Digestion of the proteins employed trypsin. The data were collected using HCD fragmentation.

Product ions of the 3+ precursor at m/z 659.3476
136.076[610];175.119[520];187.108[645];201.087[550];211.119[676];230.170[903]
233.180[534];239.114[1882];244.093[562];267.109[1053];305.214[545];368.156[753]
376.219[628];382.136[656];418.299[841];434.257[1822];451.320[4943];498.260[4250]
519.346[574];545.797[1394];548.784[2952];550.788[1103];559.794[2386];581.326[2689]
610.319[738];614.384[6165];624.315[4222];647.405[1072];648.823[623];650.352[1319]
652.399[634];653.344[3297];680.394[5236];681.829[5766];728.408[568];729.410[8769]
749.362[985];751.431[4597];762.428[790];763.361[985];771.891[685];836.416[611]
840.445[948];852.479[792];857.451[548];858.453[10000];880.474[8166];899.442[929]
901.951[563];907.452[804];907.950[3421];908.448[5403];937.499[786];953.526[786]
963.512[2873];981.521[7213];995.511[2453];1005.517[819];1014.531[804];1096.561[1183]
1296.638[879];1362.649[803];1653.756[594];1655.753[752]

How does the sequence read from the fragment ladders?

Neutral mass 1975.021 Da (precursor m/z 659.3476, 3+).

y series, C-terminal end first, starting from the mass of water plus a proton (19.018):
y1 451.320: +432.302 = K(+304.21)
y2 614.384: +163.064 = Y
y3 729.410: +115.026 = D
y4 858.453: +129.043 = E
y5 995.511: +137.058 = H
y6 1096.561: +101.050 = T
y8 1296.638: +200.077 = a mass that would fit A + E
Delta (MH+ - last y): 679.39 = an open gap

In the b series, reading runs from the N-terminus and begins at a proton (1.007):
b1 434.257: +433.250 = E with the terminal +304.21
b2 581.326: +147.069 = F
b3 680.394: +99.068 = V
b4 751.431: +71.037 = A
b5 880.474: +129.043 = E
b6 981.521: +101.047 = T
b? 1362.649: +381.128 = an open gap
(MH+ - H2O) less the final b ion: 595.37 = a mass that would fit K(+304.21) + Y

It matches [TMTpro]-EFVAETHEDYK[TMTpro], which is 1975.018 Da by calculation.

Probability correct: 99%
Explained peaks:
ion	m/z
y4	858.453
y3	729.410
b5	880.474
b6	981.521
y2	614.384
b9²⁺	681.829
b3	680.394
y1	451.320
b4	751.431
y5²⁺	498.260
b8²⁺	624.315
precursor-H2O³⁺	653.344
y6²⁺	548.784
b6-H2O	963.512
b2	581.326
y5	995.511
b7²⁺	559.794
internal TH	239.114
b1	434.257
y6	1096.561
b7-H2O²⁺	550.788
internal HE	267.109
b10²⁺	763.361
y4-H2O	840.445
y8	1296.638
b9	1362.649
a5	852.479
a6	953.526
internal ETH	368.156
y10²⁺	771.891
internal TH-CO	211.119
internal HED	382.136
a3	652.399
y8²⁺	648.823
immonium Y	136.076
internal AE	201.087
tag ion	305.214